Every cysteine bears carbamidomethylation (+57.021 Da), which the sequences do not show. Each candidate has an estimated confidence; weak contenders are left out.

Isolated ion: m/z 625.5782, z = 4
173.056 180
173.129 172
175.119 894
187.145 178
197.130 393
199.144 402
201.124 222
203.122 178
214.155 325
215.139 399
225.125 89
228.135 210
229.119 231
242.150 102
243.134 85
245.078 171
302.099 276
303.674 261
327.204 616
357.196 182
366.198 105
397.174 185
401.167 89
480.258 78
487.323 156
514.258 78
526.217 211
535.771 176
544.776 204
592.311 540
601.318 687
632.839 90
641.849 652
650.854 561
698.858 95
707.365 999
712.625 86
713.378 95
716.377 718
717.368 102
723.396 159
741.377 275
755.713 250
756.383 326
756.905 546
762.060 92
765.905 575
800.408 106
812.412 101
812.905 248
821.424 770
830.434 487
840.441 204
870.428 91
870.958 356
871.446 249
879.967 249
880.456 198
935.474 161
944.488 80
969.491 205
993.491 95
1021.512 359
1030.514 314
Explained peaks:
  173.056 int. GD
  175.119 y1
  199.144 b2
  201.124 int. EV-CO
  214.155 int. QL-CO
  215.139 int. LE-CO
  225.125 int. LE-H2O
  228.135 int. VQ
  229.119 int. EV
  242.150 int. QL
  243.134 int. LE
  245.078 int. DE
  302.099 int. GDE
  327.204 b3
  357.196 y5-H2O++
  366.198 y5++
  401.167 int. GDEV
  480.258 y7++
  487.323 y3
  535.771 y8-H2O++
  544.776 y8++
  592.311 y9-H2O++
  601.318 y9++
  641.849 y10-H2O++
  650.854 y10++
  707.365 y11-H2O++
  713.378 y5-H2O
  716.377 y11++
  741.377 b7
  756.905 y12-H2O++
  765.905 y12++
  821.424 y13-H2O++
  830.434 y13++
  840.441 b8
  870.958 y14-H2O++
  871.446 y14-NH3++
  879.967 y14++
  935.474 y15-H2O++
  944.488 y15++
  969.491 b9
  993.491 y16-NH3++
  1021.512 y17-H2O++
  1030.514 y17++
Top hit: VVQLGDEVEVMVLEIDEDRRR
Conf.: secure, 99%
Calculated monoisotopic mass: 2498.2799 Da
Precursor mass error: +1.5 ppm
Backbone bonds with an ion: 15 of 20
Order not fixed by the main ion series: G5-D6, I15-D16, E17-D18

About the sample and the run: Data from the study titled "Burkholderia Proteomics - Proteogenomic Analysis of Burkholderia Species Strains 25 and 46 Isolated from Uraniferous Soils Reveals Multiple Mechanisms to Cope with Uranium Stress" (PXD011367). organism=Burkholderia sp. H5.7(2011). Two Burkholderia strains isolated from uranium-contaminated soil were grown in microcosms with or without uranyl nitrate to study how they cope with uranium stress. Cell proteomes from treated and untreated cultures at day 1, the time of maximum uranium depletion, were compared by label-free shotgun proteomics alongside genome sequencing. Conditions of this sample: strain: SRS-46; genome: SAMN08567954; material: cells; treatment: untreated (no uranium); dose: 0 µM uranium; time: 1 day; medium: 4 M medium with 0.04% yeast extract. Enzyme used for proteolysis: trypsin. The instrument was Q Exactive.